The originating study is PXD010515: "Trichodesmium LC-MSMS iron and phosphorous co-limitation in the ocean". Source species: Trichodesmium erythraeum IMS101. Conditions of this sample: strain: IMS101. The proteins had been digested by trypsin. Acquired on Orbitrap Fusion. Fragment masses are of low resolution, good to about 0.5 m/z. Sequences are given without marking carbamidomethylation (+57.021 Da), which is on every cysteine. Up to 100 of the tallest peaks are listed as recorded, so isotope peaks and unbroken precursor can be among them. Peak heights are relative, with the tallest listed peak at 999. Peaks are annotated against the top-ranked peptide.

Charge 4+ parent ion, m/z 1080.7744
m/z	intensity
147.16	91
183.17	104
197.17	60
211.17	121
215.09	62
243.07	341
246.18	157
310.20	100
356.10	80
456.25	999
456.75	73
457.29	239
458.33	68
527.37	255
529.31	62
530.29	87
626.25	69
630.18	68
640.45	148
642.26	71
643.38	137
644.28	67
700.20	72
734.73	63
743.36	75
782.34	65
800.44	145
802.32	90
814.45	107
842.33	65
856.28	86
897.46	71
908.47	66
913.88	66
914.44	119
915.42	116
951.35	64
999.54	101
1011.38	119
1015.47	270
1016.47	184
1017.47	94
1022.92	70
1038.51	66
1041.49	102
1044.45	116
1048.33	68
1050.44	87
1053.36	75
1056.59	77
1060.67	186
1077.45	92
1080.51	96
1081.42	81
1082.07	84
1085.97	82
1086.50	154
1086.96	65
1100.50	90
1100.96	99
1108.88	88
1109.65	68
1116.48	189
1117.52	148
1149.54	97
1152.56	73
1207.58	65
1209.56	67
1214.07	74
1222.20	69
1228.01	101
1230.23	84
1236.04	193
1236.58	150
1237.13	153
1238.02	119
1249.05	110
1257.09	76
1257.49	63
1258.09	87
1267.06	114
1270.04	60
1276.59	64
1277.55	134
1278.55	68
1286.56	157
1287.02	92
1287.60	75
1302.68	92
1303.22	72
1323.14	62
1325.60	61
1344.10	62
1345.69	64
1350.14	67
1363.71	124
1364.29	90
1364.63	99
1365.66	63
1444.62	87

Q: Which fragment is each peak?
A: y1 147.16; a3 215.09; b3 243.07; y2 246.18; b4 356.10; y4 456.25; y5 527.37; y6 640.45; b7-H2O 643.38; b8-NH3 743.36; y7 800.44; b9-NH3 842.33; y8-NH3 897.46; y8 914.44; y9 or b11 1015.47; y10 1116.48; y10 isotope 1117.52; b22++ 1230.23; y11 1276.59; b23-H2O++ 1277.55; b23++ 1286.56; y12-H2O 1345.69; y12 1363.71

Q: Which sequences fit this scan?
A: {"GGQIGTFVVGVNHQDYKHEDYNIISNASCTTNCLAPIVK": "99%"}

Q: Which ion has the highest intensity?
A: Identity of m/z 456.25: y4 - the last 4 residues (PIVK), charge 1+.